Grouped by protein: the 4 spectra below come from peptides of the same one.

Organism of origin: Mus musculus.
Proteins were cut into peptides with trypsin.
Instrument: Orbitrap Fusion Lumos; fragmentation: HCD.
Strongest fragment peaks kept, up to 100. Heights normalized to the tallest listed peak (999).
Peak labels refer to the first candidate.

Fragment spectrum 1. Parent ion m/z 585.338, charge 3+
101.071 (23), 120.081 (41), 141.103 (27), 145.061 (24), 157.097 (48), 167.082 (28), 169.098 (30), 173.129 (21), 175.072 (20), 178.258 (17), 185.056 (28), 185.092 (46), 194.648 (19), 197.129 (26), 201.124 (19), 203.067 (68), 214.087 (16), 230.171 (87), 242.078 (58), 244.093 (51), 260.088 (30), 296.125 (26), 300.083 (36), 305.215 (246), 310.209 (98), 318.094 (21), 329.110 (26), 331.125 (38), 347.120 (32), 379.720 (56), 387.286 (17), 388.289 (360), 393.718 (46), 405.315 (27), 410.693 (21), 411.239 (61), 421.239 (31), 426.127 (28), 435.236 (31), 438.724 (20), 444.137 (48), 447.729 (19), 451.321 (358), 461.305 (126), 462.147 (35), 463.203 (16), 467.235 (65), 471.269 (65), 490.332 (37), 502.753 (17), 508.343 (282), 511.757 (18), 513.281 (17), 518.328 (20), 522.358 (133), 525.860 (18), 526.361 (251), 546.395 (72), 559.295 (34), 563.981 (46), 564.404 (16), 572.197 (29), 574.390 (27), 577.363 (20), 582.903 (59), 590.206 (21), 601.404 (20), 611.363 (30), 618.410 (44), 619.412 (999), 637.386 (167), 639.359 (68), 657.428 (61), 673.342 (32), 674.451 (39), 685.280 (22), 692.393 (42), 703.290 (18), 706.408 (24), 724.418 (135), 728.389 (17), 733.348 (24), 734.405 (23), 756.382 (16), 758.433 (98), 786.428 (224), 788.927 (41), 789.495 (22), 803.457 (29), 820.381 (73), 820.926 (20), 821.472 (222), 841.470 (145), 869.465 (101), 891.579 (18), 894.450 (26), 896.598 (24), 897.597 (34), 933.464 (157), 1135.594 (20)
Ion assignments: immonium Q (101.071), b(2) (145.061), b(3)-18 (242.078), b(3) (260.088), internal-DSD-18 (300.083), tag ion (305.215), y(3)^2 (310.209), internal-DSD (318.094), b(4)-18 (329.110), internal-SDQ (331.125), b(4) (347.120), b(5)-18 (444.137), y(1) (451.321), b(5) (462.147), y(2) (522.358), y(4)^2 (526.361), b(8)-18^2 (559.295), b(6)-18 (572.197), y(5)-17^2 (574.390), y(5)^2 (582.903), b(6) (590.206), y(3)-18 (601.404), y(3) (619.412), internal-QLK(+304.21) (674.451), b(7)-18 (685.280), b(7) (703.290), b(8) (1135.594)
Best match: GSDSDQLK(+304.21)PAK(+304.21) [almost certain]

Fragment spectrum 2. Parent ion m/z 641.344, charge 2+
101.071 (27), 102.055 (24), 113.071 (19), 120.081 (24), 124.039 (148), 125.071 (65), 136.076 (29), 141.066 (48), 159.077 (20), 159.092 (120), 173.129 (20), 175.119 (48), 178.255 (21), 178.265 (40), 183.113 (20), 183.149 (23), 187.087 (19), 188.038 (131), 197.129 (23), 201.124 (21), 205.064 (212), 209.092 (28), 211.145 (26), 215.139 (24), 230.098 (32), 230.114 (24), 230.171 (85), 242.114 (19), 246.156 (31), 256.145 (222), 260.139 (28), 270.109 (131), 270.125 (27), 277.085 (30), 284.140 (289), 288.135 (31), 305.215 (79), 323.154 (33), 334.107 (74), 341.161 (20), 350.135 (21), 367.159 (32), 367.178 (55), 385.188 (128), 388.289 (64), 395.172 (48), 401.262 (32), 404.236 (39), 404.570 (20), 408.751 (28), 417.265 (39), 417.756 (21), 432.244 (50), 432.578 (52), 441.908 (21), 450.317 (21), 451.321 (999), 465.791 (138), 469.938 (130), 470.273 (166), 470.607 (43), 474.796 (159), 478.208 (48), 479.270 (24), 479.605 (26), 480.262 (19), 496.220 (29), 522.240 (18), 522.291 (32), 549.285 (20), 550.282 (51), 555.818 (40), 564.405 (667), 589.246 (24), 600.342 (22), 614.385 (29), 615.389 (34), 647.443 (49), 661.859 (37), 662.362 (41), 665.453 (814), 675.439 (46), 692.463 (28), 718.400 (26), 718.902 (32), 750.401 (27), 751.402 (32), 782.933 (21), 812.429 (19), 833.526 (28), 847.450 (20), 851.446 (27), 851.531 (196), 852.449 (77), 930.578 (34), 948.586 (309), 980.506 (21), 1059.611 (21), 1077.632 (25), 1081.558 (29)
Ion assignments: immonium E (102.055), b(2)-64 (141.066), immonium W (159.092), internal-TL-18 (197.129), b(2) (205.064), internal-TL (215.139), internal-PW-28 (256.145), internal-WT-28 (260.139), b(3)-64 (270.109), internal-WT-18 (270.125), internal-M(+15.99)E (277.085), internal-PW (284.140), internal-WT (288.135), tag ion (305.215), b(3) (334.107), b(4)-64 (367.159), internal-PWT-18 (367.178), internal-PWT (385.188), y(4)-18^2 (417.265), y(4)-17^2 (417.756), y(1) (451.321), y(5)-18^2 (465.791), y(5)^2 (474.796), y(2) (564.405), y(3)-18 (647.443), y(3) (665.453), y(4)-18 (833.526), y(4) (851.531), y(5)-18 (930.578), y(5) (948.586), y(6)-18 (1059.611), y(6) (1077.632)
Best match: GM(+15.99)EPWTLK(+304.21) [almost certain]

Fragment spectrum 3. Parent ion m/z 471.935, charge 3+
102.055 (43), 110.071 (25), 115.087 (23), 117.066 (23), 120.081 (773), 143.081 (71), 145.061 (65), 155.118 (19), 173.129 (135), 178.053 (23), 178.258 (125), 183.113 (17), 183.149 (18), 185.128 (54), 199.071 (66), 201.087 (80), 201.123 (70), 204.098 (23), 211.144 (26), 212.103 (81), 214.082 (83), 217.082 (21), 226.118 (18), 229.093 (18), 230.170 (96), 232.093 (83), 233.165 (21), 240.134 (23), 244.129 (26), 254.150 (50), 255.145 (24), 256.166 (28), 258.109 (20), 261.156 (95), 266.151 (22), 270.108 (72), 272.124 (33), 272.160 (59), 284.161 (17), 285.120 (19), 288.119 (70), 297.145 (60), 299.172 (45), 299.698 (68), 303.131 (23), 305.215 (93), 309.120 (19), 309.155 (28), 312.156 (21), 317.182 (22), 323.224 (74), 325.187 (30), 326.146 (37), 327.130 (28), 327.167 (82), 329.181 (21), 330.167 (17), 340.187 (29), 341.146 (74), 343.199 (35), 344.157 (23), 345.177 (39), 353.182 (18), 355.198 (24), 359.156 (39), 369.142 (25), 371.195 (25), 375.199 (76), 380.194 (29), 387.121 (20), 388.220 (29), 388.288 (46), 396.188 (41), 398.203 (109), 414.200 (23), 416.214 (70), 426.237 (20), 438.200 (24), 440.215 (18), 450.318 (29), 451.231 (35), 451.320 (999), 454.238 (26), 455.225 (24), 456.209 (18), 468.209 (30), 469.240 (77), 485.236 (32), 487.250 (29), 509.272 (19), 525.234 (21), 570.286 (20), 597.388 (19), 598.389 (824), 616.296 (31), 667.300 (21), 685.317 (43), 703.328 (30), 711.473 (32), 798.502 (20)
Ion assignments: immonium E (102.055), internal-AA-28 (115.087), a(2) (117.066), immonium F (120.081), internal-AA (143.081), b(2) (145.061), internal-SL-28 (173.129), internal-SL-18 (183.113), internal-LA (185.128), internal-ES-18 (199.071), internal-AE (201.087), internal-SL (201.123), a(3) (204.098), b(3)-18 (214.082), internal-ES (217.082), b(3) (232.093), internal-SLA-18 (254.150), internal-LAA (256.166), internal-AES-18 (270.108), internal-AAE (272.124), internal-SLA (272.160), internal-AES (288.119), y(2)^2 (299.698), tag ion (305.215), internal-ESI-18 (312.156), a(4) (317.182), b(4)-18 (327.167), internal-GSLA (329.181), internal-ESI (330.167), internal-SLAA (343.199), b(4) (345.177), internal-AAES (359.156), a(5) (388.220), b(5)-18 (398.203), b(5) (416.214), y(1) (451.320), b(6)-18 (469.240), b(6) (487.250), y(2) (598.389), b(7) (616.296), b(8)-18 (685.317), b(8) (703.328), y(3) (711.473), y(4) (798.502)
Best match: SGSLAAESIFK(+304.21) [almost certain]

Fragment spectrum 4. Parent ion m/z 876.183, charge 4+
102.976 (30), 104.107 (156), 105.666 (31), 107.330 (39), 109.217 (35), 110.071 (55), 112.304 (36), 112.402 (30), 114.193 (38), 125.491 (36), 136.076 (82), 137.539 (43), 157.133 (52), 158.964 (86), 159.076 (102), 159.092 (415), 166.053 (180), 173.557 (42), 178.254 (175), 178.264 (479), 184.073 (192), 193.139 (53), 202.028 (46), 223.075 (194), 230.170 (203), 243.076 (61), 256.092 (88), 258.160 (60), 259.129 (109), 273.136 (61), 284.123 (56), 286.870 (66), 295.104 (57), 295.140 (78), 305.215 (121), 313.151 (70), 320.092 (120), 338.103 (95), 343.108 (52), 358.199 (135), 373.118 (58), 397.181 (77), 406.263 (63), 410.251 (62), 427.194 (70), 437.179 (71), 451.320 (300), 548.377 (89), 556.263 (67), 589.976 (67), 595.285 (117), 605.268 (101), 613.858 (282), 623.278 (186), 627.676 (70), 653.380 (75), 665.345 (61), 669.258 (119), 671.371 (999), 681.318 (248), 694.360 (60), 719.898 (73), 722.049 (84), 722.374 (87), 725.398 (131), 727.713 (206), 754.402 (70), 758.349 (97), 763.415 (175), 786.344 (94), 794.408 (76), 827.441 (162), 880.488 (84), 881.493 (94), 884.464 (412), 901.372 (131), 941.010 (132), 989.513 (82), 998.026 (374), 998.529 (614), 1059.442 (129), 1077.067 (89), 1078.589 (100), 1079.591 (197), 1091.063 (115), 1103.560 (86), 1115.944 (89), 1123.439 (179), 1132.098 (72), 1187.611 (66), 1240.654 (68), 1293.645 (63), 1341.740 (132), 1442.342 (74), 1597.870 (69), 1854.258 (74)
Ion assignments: immonium Y (136.076), y(2)-64 (159.076), immonium W (159.092), y(1) (166.053), y(2) (223.075), internal-PEG (284.123), internal-PSQ-18 (295.140), tag ion (305.215), internal-PSQ (313.151), y(3)-18 (320.092), y(3) (338.103), b(1) (406.263), internal-PSQN (427.194), b(5)^2 (613.858), y(6) (669.258), b(6)^2 (671.371), b(3) (681.318), b(7)^2 (719.898), b(8)-18^2 (754.402), b(8)^2 (763.415), b(4) (794.408), b(9)^2 (827.441), b(10)^2 (884.464), b(11)^2 (941.010), b(12)-17^2 (989.513), b(12)^2 (998.026), b(12)^2+i (998.529), y(12)-64 (1059.442), b(13)^2 (1091.063), y(12) (1123.439), b(14)-17^2 (1132.098), b(6) (1341.740)
Best match: (+304.21)-TC(+57.02)DIK(+304.21)DPSQNINWVVPEGGGGPAYN(+0.98)GM(+15.99) [almost certain]

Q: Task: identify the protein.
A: Electron transfer flavoprotein-ubiquinone oxidoreductase, mitochondrial (Etfdh, Q921G7).

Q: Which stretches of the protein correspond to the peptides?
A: SGSLAAESIFK (405-415), GMEPWTLK (479-486), GSDSDQLKPAK (489-499), TCDIKDPSQNINWVVPEGGGGPAYNGM (590-616).

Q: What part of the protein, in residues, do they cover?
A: 9% (57 of 616 residues).